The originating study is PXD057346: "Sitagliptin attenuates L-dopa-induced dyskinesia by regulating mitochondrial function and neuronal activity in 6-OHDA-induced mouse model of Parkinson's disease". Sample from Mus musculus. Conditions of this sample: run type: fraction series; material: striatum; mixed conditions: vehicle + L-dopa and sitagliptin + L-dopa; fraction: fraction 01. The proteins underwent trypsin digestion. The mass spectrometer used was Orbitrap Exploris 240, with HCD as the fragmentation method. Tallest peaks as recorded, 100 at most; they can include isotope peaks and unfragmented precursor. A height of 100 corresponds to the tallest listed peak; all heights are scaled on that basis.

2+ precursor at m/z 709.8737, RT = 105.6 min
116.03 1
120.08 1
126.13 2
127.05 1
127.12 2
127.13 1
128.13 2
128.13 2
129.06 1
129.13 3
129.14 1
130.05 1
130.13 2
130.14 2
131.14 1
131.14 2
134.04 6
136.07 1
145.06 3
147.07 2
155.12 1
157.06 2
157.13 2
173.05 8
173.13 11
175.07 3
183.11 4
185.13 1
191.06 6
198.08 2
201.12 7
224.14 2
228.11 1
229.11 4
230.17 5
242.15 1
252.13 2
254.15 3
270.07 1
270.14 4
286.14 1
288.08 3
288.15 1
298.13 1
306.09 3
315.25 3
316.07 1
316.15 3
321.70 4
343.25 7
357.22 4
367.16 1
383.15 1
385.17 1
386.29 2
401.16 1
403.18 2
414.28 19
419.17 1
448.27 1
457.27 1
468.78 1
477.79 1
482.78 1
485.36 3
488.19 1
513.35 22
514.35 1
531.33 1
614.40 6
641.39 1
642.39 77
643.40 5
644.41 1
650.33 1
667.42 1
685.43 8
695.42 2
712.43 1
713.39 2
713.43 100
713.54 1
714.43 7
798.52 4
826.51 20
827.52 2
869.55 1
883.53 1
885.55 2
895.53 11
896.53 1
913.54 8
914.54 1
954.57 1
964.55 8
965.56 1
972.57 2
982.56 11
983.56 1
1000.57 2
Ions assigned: y1 +D at 134.04, y2 +G at 191.06, y3 +D at 306.09, y4 +L at 419.17, b1 +(tmt)-L at 343.25, b2 +A at 414.28, b3 +V at 513.35, b4 +E at 642.39, b5 +A at 713.43, b6 +L at 826.51, b7 +S at 913.54, b8 +S at 1000.57, y1-18 at 116.03, y2-18 at 173.05, y3-18 at 288.08, y4-18 at 401.16, y5-18 at 488.19, b5-18 at 695.42, b7-18 at 895.53, b8-18 at 982.56, a1 at 315.25, a2 at 386.29, a3 at 485.36, a4 at 614.40, a5 at 685.43, a6 at 798.52, a7 at 885.55, a8 at 972.57, int(SS-28) at 147.07, int(SS-18) at 157.06, int(AL-28) at 157.13, int(LS-28) at 173.13, int(SS) at 175.07, int(LS-18) at 183.11, int(AL) at 185.13, int(LS) at 201.12, int(VE) at 229.11, int(LSS-18) at 270.14, int(LDG) at 286.14, int(LSS) at 288.15, int(SLD-18) at 298.13, int(SLD) at 316.15, int(SSLD) at 403.18, intact tag at 230.17, tag reporter at 126.13, tag reporter at 127.12, tag reporter at 127.13, tag reporter at 128.13, tag reporter at 128.13, tag reporter at 129.13, tag reporter at 129.14, tag reporter at 130.13, tag reporter at 130.14, tag reporter at 131.14, tag reporter at 131.14, b3 iso1 at 514.35, b4 iso1 at 643.40, b5 iso1 at 714.43, b6 iso1 at 827.52, b7-18 iso1 at 896.53, b7 iso1 at 914.54, b8-18 iso1 at 983.56
Leading candidate: (tmt)-LAVEALSSLDGD
Confidence: 99%
PTMs: a TMT 6/10/11-plex tag on the N-terminus
Chemical formula: C58[13C]4H104N13[15N]O23
Calculated monoisotopic mass: 1417.7503 Da
Precursor mass error: -12.3 ppm
Bonds covered: 11 of 11
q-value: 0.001
From protein: Creatine kinase B-type (Ckb, Q04447)
Measured neutral mass: 1417.733 Da
Cleavage: one end was not made by the enzyme